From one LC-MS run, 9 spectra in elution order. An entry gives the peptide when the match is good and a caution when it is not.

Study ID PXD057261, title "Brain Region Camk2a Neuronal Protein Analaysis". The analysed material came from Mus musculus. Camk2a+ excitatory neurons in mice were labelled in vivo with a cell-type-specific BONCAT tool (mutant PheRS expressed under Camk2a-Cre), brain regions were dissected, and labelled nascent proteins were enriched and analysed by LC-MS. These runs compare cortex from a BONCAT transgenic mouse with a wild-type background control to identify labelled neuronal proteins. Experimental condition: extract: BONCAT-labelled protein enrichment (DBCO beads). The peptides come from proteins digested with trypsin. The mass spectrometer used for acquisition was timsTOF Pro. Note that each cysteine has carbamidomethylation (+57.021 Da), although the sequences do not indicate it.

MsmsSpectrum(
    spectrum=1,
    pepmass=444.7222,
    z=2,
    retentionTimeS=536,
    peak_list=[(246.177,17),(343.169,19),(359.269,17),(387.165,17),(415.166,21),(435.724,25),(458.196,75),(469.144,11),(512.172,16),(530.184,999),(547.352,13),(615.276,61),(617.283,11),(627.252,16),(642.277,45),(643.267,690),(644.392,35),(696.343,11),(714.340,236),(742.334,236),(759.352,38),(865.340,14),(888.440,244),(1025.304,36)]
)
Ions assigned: 246.177: y2, 359.269: y3, 387.165: a3, 435.724: p-H2O++, 512.172: b4-H2O, 530.184: b4, 615.276: a5, 643.267: b5, 714.340: a6, 742.334: b6, 888.440: p
Peptide call: [+27.9949]-DRDDIVK
Estimated probability: 0.40
Other possibilities: another sequence or form - 0.60
Observed mass: 887.430 Da

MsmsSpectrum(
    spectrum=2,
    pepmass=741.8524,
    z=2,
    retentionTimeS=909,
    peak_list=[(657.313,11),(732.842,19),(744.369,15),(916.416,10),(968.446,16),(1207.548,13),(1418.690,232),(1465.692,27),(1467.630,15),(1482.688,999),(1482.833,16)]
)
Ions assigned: 732.842: p-H2O++, 916.416: b7, 1207.548: b9, 1482.688: p
Peptide call: [+27.9949]-ILNEM[+15.9949]RDQYEK
Estimated probability: 0.35
Other possibilities: another sequence or form - 0.65
Observed mass: 1481.690 Da

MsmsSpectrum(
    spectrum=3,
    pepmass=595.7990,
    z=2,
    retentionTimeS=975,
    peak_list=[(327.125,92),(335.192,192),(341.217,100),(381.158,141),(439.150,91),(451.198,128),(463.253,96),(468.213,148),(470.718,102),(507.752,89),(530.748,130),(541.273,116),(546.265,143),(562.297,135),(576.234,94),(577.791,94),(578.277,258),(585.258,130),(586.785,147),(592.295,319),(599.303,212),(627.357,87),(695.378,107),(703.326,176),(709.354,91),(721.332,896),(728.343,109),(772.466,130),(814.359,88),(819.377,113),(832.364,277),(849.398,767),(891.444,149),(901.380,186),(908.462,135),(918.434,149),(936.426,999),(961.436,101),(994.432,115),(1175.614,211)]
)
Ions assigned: 335.192: y3, 463.253: y4, 586.785: p-H2O++, 592.295: y5, 599.303: b5, 703.326: y6-H2O, 721.332: y6, 728.343: b6, 832.364: y7-NH3, 849.398: y7, 918.434: y8-H2O, 936.426: y8
Peptide call: [+27.9949]-LLSQEEQTSK
Estimated probability: 0.90
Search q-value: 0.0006
Protein match: Ras/Rap GTPase-activating protein SynGAP (Syngap1, F6SEU4)
Species: Mus musculus
Observed mass: 1189.583 Da

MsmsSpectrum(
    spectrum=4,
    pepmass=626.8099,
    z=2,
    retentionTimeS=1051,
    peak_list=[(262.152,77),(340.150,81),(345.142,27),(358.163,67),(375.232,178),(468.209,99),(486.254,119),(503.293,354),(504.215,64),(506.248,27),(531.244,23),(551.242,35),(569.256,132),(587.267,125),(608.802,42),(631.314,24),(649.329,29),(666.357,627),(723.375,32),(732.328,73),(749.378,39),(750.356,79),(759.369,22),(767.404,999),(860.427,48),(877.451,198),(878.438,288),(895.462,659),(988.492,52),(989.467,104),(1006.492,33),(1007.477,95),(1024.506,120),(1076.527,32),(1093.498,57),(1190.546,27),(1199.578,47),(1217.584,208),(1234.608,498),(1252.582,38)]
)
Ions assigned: 262.152: y2, 340.150: b3-H2O, 345.142: internal SEQ, 358.163: b3, 375.232: y3, 468.209: b4-H2O, 503.293: y4, 569.256: b5-H2O, 587.267: b5, 649.329: y5-NH3, 666.357: y5, 767.404: y6, 877.451: y7-H2O, 878.438: y7-NH3, 895.462: y7, 1006.492: y8-H2O, 1007.477: y8-NH3, 1024.506: y8
Peptide call: [+27.9949]-ISEQTYQLSR
Estimated probability: 0.85
Other possibilities: another sequence or form - 0.15
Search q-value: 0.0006
Protein match: Syntaxin-binding protein 1 (Stxbp1, O08599)
Species: Mus musculus
Observed mass: 1251.605 Da

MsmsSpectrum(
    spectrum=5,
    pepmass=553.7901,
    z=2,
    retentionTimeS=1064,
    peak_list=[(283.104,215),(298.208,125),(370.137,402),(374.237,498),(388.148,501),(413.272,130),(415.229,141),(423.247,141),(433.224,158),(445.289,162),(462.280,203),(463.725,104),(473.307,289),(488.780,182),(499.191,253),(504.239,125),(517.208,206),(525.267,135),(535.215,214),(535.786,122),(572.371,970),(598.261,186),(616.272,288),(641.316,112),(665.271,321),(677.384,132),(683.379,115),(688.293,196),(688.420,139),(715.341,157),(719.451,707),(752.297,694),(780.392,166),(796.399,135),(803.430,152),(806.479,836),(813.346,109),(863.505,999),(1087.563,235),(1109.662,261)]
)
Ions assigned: 283.104: b4-H2O, 370.137: b5-H2O, 374.237: y3, 388.148: b5, 423.247: y8-H2O++, 473.307: y4, 517.208: b6-H2O, 535.215: b6, 572.371: y5, 616.272: b7-H2O, 715.341: b8-H2O, 719.451: y6, 806.479: y7, 863.505: y8
Peptide call: [+27.9949]-GASGSFVVVQK
Estimated probability: 0.85
Other possibilities: another sequence or form - 0.15
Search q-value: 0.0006
Protein match: Heterochromatin protein 1-binding protein 3 (Hp1bp3, Q3TEA8)
Species: Mus musculus
Observed mass: 1105.566 Da

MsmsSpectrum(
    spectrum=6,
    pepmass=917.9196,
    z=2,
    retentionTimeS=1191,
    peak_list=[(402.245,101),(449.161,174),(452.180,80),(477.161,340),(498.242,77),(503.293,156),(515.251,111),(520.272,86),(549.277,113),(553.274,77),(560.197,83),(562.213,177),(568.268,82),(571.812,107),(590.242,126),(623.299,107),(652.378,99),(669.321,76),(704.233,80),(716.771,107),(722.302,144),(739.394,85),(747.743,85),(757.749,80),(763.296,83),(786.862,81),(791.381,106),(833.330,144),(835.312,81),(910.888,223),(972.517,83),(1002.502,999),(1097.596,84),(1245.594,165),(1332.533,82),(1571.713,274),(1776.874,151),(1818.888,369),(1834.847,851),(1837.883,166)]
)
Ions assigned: 402.245: y3, 477.161: b4, 503.293: y4, 590.242: b5, 623.299: y10++, 833.330: b7, 1002.502: y8, 1245.594: y10, 1332.533: b11
Peptide call: TD[-18.0106]DYLDQPCLETINR
Estimated probability: 0.15
Other possibilities: TDD[-18.0106]YLDQPCLETINR - 0.15; T[-18.0106]DDYLDQPCLETINR - 0.10; another sequence or form - 0.60
Observed mass: 1833.825 Da

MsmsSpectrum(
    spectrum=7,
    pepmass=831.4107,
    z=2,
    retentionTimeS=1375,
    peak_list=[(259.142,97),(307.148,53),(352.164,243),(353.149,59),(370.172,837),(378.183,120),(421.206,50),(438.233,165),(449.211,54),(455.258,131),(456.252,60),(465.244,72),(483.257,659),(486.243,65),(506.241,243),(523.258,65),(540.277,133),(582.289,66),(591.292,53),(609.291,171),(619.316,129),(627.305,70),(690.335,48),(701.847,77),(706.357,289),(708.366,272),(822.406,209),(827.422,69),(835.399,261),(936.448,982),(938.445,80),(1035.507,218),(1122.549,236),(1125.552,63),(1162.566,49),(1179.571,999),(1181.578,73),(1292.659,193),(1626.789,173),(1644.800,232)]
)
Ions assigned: 307.148: y2, 352.164: b3-H2O, 353.149: b3-NH3, 370.172: b3, 378.183: y3, 465.244: b4-H2O, 483.257: b4, 506.241: y4, 523.258: b5-NH3, 540.277: b5, 609.291: b6-H2O, 619.316: y5, 627.305: b6, 701.847: y13-H2O++, 706.357: y6, 708.366: b7-H2O, 822.406: p-H2O++, 827.422: b8, 835.399: y7, 936.448: y8, 938.445: b9-H2O, 1035.507: y9, 1122.549: y10, 1179.571: y11, 1292.659: y12
Peptide call: [+27.9949]-VNQIGSVTESLQACK
Estimated probability: 0.45
Other possibilities: [+27.9949]-VNQIGSVTESIQACK - 0.45; another sequence or form - 0.10
Observed mass: 1660.807 Da

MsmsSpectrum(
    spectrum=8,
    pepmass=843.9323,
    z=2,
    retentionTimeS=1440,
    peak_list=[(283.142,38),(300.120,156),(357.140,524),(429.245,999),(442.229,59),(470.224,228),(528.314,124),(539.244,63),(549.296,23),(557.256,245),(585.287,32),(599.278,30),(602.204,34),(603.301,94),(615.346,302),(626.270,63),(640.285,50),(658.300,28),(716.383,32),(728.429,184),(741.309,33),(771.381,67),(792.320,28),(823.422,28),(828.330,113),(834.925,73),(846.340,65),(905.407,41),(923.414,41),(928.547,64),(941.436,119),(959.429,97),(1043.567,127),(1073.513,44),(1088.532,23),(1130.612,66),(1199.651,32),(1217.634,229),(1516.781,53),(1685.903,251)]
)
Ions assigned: 283.142: internal PGQ, 300.120: b3, 357.140: b4, 429.245: y4, 442.229: a5, 470.224: b5, 528.314: y5, 539.244: b6-H2O, 557.256: b6, 615.346: y6, 728.429: y7, 741.309: b8-H2O, 828.330: b9-H2O, 834.925: p-H2O++, 846.340: b9, 928.547: y9, 959.429: b10, 1043.567: y10, 1130.612: y11, 1217.634: y12, 1516.781: y15
Peptide call: [+27.9949]-AAEGISSDSLLSVPGQK
Estimated probability: 0.90
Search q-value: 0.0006
Protein match: DmX-like protein 2 (Dmxl2, Q8BPN8)
Species: Mus musculus
Observed mass: 1685.850 Da

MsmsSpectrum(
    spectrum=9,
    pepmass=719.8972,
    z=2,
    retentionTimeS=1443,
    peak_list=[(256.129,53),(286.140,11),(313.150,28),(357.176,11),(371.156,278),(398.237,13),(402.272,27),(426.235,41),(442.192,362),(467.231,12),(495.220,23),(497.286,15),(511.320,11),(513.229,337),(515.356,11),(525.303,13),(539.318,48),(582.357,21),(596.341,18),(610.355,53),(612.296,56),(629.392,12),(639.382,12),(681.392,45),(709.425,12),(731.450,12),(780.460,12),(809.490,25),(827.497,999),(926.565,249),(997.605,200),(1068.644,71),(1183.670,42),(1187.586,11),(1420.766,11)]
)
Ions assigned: 256.129: b3, 286.140: internal AVD, 313.150: internal PTN, 357.176: internal AVDA, 371.156: b4, 402.272: y4, 426.235: internal PTNI, 442.192: b5, 495.220: b6-H2O, 513.229: b6, 515.356: y5, 539.318: internal PTNII, 610.355: internal PTNIIA, 612.296: b7, 629.392: y6, 809.490: y8-H2O, 827.497: y8, 926.565: y9, 997.605: y10, 1068.644: y11, 1183.670: y12
Peptide call: [+27.9949]-GAVDAAVPTNIIAAK
Estimated probability: 0.90
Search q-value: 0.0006
Protein match: V-type proton ATPase subunit H (Atp6v1h, Q8BVE3)
Species: Mus musculus
Observed mass: 1437.780 Da